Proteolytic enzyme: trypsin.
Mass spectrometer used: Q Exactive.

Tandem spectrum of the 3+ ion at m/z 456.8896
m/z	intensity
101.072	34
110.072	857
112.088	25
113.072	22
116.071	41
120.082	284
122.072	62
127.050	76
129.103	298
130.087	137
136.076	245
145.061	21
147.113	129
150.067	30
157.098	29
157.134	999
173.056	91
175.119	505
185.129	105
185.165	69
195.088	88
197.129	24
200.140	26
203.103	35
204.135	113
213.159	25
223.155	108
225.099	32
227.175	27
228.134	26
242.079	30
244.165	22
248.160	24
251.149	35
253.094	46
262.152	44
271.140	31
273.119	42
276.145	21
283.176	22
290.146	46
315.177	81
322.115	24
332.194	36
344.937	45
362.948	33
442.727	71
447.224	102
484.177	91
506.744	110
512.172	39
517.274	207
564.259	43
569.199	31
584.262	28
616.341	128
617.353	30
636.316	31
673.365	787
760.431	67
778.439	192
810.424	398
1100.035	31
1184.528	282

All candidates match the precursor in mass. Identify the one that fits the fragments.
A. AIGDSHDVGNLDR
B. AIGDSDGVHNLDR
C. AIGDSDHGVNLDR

Answer: C
Ion types: b and y; matched: 8 for A, 8 for B and 10 for C.

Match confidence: firm
Peak annotations: y1+ at 175.119, y2+ at 290.146, y4+ at 517.274, y5+ at 616.341, y6+ at 673.365, y7+ at 810.424, y9++ at 506.744, y10++ at 564.259, y11+ at 1184.528, b2+ at 185.129, y2-NH3+ at 273.119, a2+ at 157.134, internal GV-CO at 129.103, internal GD-CO at 145.061, internal GV at 157.098, internal GD at 173.056, internal HG at 195.088, internal NL-CO at 200.140, internal DH-CO at 225.099, internal NL at 228.134, internal DH at 253.094, internal GVN at 271.140, immonium H at 110.072, immonium R-NH3 at 112.088